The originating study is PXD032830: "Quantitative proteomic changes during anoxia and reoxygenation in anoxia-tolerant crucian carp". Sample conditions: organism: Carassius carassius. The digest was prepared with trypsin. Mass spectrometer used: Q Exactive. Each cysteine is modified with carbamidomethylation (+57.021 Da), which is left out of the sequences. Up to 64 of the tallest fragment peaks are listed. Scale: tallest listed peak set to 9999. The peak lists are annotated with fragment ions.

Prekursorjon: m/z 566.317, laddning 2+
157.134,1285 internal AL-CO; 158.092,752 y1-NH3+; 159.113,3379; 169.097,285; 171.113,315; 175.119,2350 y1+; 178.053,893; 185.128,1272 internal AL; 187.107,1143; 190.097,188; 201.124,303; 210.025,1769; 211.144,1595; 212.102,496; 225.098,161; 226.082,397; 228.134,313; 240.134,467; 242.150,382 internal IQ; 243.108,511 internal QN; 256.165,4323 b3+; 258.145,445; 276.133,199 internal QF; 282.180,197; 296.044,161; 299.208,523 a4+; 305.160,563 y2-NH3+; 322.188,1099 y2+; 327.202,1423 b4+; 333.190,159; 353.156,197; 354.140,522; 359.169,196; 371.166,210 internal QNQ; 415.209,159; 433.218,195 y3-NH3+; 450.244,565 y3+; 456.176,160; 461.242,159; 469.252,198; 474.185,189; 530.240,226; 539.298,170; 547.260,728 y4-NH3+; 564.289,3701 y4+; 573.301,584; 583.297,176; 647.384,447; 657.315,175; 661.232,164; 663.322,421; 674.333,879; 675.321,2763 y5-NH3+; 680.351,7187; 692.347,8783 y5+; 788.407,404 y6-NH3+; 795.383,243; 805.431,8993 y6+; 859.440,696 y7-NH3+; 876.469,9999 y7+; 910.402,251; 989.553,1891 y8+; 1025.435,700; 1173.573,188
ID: AALAIQNQFR
Est. probability: 99%
Elemental formula: C50H82N16O14 | Theoretical neutral mass: 1130.6196 Da | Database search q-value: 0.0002